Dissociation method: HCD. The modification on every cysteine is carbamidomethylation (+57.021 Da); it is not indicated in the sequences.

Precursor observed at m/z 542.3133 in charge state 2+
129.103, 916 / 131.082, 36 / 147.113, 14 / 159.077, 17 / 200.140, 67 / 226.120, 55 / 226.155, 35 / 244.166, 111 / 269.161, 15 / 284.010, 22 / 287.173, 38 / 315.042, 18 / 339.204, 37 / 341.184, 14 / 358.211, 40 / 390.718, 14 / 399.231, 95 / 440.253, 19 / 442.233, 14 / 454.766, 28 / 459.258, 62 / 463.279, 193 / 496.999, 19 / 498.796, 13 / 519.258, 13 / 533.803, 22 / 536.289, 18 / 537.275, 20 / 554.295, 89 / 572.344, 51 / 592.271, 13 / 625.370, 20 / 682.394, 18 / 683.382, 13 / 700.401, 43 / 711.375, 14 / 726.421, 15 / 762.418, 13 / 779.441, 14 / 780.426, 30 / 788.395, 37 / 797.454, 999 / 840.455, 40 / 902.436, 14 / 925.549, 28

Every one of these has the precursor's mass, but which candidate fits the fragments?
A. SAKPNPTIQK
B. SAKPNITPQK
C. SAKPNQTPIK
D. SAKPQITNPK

The answer is D.

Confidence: very high
Explained peaks: y(7) at 797.45, y(1)-H2O at 129.10, y(8)++ at 463.28, y(2) at 244.17, y(7)++ at 399.23, int. PQITN at 554.30, int. AK at 200.14, y(4) at 459.26, int. PQ at 226.12, y(5) at 572.34, y(6) at 700.40, y(3) at 358.21, b(8) at 840.46, b(3) at 287.17, int. PQI at 339.20, a(2) at 131.08, y(2)-H2O at 226.16, y(7)-NH3 at 780.43, y(8) at 925.55, y(8)-NH3++ at 454.77, parent-NH3++ at 533.80, b(6) at 625.37, int. PQIT at 440.25, y(6)-H2O at 682.39, b(2) at 159.08, b(7) at 726.42, b(3)-H2O at 269.16, y(1) at 147.11, y(3)-NH3 at 341.18, y(7)-NH3++ at 390.72, y(4)-NH3 at 442.23, y(7)-H2O at 779.44, y(9)++ at 498.80